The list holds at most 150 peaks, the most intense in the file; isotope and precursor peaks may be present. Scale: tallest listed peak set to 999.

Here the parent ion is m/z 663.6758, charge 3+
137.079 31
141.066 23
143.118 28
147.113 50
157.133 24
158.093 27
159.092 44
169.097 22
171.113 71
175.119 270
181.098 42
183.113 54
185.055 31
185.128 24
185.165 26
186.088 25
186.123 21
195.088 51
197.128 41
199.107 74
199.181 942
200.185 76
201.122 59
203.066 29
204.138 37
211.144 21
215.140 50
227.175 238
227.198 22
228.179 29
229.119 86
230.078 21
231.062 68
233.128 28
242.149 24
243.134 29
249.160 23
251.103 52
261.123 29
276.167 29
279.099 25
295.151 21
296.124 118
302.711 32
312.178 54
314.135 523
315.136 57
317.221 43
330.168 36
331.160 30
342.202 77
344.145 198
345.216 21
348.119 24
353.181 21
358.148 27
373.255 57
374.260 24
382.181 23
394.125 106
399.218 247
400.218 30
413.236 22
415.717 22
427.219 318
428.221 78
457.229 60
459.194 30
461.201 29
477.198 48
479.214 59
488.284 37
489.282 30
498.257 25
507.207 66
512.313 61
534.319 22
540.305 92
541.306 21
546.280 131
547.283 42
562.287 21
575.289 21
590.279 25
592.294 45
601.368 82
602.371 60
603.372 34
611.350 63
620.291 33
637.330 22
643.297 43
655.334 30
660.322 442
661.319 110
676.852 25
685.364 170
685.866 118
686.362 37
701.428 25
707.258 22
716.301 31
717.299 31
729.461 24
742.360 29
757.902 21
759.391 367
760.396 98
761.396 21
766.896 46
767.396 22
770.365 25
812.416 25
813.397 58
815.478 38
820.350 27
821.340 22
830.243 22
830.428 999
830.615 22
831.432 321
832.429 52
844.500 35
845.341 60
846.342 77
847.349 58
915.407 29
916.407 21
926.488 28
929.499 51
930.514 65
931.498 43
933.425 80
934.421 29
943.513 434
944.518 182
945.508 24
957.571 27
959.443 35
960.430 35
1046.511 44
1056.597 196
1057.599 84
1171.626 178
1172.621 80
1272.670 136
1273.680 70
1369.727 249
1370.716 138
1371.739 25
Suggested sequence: LLDDYPTDLIAVNFSHR (secure, 99%)
Precursor error: +2.6 ppm; Share of listed intensity explained: 75%; Protein match: Tetratricopeptide repeat protein 38 (CELE_Y54G11A.4, Q9XW02); Location: 134-150; Protein's organism: Caenorhabditis elegans
Annotated peaks:
143.12 → int AV-CO
157.13 → int IA-CO
158.09 → y1-NH3
171.11 → int AV
175.12 → y1
181.10 → int PT-H2O
185.13 → int IA
199.11 → int PT
199.18 → a2
200.19 → a2 isotope
201.12 → int LD-CO
203.07 → int DD-CO
227.18 → b2
228.18 → b2 isotope
229.12 → int LD
231.06 → int DD
233.13 → int YP-CO
251.10 → int DY-CO
261.12 → int YP
279.10 → int DY
295.15 → y2-NH3
296.12 → int PTD-H2O
312.18 → y2
314.14 → int PTD
315.14 → int PTD isotope
330.17 → int TDL
342.20 → b3
344.15 → int LDD
382.18 → y3-NH3
394.13 → int DDY
415.72 → y7^2+
427.22 → int PTDL
428.22 → int PTDL isotope
457.23 → b4
477.20 → int DYPT
507.21 → int LDDY
540.31 → int PTDLI
541.31 → int PTDLI isotope
546.28 → y4
547.28 → y4 isotope
592.29 → a5
620.29 → b5
643.30 → y5-NH3
660.32 → y5
676.85 → y12-NH3^2+
685.36 → y12^2+
685.87 → y12^2+ isotope
686.36 → y12^2+ 2nd isotope
742.36 → y6-NH3
759.39 → y6
760.40 → y6 isotope
761.40 → y6 2nd isotope
766.90 → y13^2+
767.40 → y13^2+ isotope
812.42 → y7-H2O
813.40 → y7-NH3
830.43 → y7
831.43 → y7 isotope
832.43 → y7 2nd isotope
915.41 → b8-H2O
916.41 → b8-H2O isotope
926.49 → y8-NH3
933.43 → b8
934.42 → b8 isotope
943.51 → y8
944.52 → y8 isotope
1046.51 → b9
1056.60 → y9
1057.60 → y9 isotope
1171.63 → y10
1172.62 → y10 isotope
1272.67 → y11
1273.68 → y11 isotope
1369.73 → y12

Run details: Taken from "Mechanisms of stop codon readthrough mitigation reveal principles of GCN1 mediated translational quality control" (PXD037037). The study's record names Caenorhabditis elegans and Homo sapiens. The study examines how metazoan cells clear proteins made by stop codon readthrough into the 3′UTR, involving the BAG6 chaperone complex and the ribosome collision sensor GCN1. Proteomics covers affinity pull-downs (GFP-Trap interactome and mRNA pull-down of a YFP reporter) from C. elegans and samples from human HEK293 cells. Cleavage enzyme: trypsin. Mass spectrometer: Q Exactive HF. Fragmentation method: HCD.